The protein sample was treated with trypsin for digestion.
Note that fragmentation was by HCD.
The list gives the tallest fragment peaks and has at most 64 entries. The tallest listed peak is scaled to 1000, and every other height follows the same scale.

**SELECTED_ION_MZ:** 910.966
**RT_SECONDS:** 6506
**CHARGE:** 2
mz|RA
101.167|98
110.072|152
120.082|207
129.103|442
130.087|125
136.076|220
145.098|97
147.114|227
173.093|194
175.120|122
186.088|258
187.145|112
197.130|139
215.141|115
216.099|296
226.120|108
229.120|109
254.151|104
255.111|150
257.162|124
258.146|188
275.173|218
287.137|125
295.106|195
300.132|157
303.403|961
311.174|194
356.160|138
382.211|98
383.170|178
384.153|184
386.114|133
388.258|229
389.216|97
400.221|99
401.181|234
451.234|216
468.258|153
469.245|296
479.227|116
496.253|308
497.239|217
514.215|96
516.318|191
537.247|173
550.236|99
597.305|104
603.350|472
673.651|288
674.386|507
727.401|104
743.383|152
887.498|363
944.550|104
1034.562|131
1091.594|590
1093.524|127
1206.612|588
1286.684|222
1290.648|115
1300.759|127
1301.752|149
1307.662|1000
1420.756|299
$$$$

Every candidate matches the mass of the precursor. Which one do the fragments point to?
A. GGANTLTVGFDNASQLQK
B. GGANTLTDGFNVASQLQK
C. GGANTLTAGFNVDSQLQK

Choose B, GGANTLTDGFNVASQLQK. b and y ions matched in the spectrum: 12 for A, 15 for B and 11 for C.

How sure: firm
Peak assignments: imm(F) (120.08); y1-H2O (129.10); y1-NH3 (130.09); y1 (147.11); b3 (186.09); TL-CO internal (187.15); TL-H2O internal (197.13); TL internal (215.14); NT internal (216.10); y2-H2O (257.16); y2-NH3 (258.15); y2 (275.17); ANT internal (287.14); b4 (300.13); b5-H2O (383.17); b5-NH3 (384.15); y3 (388.26); ANTL internal (400.22); b5 (401.18); b6-H2O (496.25); b6-NH3 (497.24); y4 (516.32); b7-H2O (597.31); y5 (603.35); y6 (674.39); y8 (887.50); y9 (1034.56); y10 (1091.59); y11 (1206.61); y12-NH3 (1290.65); y12 (1307.66); y13 (1420.76)